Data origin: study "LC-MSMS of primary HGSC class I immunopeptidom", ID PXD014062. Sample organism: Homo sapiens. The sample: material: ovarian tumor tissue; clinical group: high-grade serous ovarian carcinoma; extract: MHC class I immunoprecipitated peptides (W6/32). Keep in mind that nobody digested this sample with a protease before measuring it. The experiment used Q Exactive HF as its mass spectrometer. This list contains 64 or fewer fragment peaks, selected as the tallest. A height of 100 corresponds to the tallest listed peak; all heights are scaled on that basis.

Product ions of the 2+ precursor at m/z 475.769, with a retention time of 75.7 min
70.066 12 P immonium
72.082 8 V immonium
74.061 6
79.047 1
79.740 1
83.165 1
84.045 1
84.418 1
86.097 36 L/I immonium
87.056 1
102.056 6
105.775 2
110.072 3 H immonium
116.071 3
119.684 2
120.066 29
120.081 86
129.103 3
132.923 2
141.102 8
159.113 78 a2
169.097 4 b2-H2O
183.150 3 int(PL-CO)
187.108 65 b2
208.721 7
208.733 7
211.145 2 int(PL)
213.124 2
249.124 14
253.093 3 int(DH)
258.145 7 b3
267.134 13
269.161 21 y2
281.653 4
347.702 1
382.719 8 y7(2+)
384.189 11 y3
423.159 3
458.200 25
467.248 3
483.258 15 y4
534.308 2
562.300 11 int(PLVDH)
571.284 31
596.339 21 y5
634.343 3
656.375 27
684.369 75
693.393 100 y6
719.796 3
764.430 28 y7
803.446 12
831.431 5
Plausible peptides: {"SVAPLVDHL": "99%"}
Formula: C43H71N11O13
Calculated mass: 949.5233 Da
Backbone bonds with an ion: 6 of 8
Protein's organism: Homo sapiens
Precursor neutral mass: 949.523 Da
Order not fixed by the main ion series: S1-V2, H8-L9